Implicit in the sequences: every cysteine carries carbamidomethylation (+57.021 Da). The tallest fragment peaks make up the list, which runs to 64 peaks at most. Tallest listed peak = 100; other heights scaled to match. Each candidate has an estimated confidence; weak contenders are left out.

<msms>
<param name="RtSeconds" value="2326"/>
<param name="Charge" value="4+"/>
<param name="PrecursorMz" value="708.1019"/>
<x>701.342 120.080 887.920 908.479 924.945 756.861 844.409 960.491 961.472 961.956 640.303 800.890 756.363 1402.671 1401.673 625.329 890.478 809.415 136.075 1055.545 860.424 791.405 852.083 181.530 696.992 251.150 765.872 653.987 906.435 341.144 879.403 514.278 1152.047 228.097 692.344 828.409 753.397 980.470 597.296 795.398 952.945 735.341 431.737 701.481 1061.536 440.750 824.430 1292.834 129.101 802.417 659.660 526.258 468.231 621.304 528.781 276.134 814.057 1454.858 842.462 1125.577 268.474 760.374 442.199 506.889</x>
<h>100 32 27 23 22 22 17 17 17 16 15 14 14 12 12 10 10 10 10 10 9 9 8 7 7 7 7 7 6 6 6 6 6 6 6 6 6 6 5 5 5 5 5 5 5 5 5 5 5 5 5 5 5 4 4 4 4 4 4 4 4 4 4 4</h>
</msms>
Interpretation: LSLSHSPSVFSSAQPQDTPKATVCER (prob. 0.90)
Mods: only the fixed ones; Chemical formula: C120H193N35O42S; Calculated monoisotopic mass: 2828.3763 Da; Bond coverage: 10 of 25; From protein: Protein Shroom2 (SHROOM2, Q13796); Organism: Homo sapiens; Precursor neutral mass: 2828.378 Da; Stretches of unproven order: L1-S6, P7-S8, A13-Q14, P15-D17, P19-K20, A21-R26
Matched peaks: 735.341 = y6, 960.491 = y8, 1061.536 = y9, 1401.673 = y12, 701.342 = y12++, 800.890 = y14++, 844.409 = y15++, 887.920 = y16++, 625.329 = b6, 809.415 = b8, 908.479 = b9, 1055.545 = b10, 692.344 = y12-H2O++, 756.363 = y13-H2O++, 756.861 = y13-NH3++, 879.403 = y16-NH3++, 952.945 = y17-NH3++, 791.405 = b8-H2O, 890.478 = b9-H2O, 341.144 = int PQD, 120.080 = immonium F, 1402.671 = y12 iso1

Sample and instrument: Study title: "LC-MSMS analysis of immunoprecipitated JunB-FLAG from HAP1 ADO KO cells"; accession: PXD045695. This sample is of Homo sapiens origin. The study asks whether N-terminal cysteine proteins are acetylated by NatA or oxidised by the oxygen-sensing enzyme ADO. Here, FLAG-tagged JunB was immunoprecipitated from ADO knockout HAP1 cells treated with control siRNA or siRNA against NAA10 or NAA20, with two biological replicates each. The JunB N-terminal acetylation status was then determined by LC-MS/MS. Conditions of this sample: strain: HAP1; material: cells; genotype: ADO knockout, transfected with JUNB-FLAG plasmid; health: chronic myelogenous leukemia derived cell line; treatment: non-targeting control siRNA; dose: 25 nM siRNA; medium: IMDM; extract: JUNB-FLAG immunoprecipitation (Flag-Trap), Arg-C digest. The measurements used Orbitrap Eclipse as the mass spectrometer and HCD for fragmentation.